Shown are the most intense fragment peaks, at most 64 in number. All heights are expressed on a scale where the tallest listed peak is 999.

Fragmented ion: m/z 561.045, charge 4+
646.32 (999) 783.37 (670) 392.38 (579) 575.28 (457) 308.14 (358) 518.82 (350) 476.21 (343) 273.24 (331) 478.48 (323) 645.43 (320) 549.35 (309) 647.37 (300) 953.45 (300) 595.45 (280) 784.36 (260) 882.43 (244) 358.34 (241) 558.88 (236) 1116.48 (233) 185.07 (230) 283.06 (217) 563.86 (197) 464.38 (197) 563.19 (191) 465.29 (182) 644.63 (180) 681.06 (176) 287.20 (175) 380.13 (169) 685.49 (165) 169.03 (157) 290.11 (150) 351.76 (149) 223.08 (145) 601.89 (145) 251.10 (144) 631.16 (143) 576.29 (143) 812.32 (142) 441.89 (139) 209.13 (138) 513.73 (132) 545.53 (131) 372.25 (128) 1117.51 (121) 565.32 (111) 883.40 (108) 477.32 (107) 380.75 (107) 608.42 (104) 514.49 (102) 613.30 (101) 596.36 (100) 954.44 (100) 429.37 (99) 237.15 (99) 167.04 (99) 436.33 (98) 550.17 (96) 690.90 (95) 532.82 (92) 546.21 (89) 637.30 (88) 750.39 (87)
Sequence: AVHLQGHEGPVYAVHAVYQR(+10.01)
Assignment confidence: secure
Other candidates: none close
Chemical formula: C95[13C]6H151N27[15N]4O27
Calculated monoisotopic mass: 2240.1478 Da
Matched intensity: 53%
Cleavages seen: 14 of 19
From protein: Elongator complex protein 2 (ELP2, Q6IA86)
Residues: 100-119
Labelled peaks: y1 185.07, y3 476.21, y4 575.28, y5 646.32, y6 783.37, y6^2 392.38, y7 882.43, y7^2 441.89, y8 953.45, y9 1116.48, y10^2 608.42, y12^2 685.49, y14^3 546.21, b3 308.14, b5 549.35, b7^2 372.25, b10^2 513.73, b11^2 563.19, y1-18 167.04, b3-18 290.11, y3 13C 477.32, b5 13C 550.17, y4 13C 576.29, y5 13C 647.37, y6 13C 784.36, y8 13C 954.44, y9 13C 1117.51

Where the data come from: The material is from Homo sapiens. Instrument | Orbitrap Fusion. The fragment scans are low resolution (about ±0.5 m/z).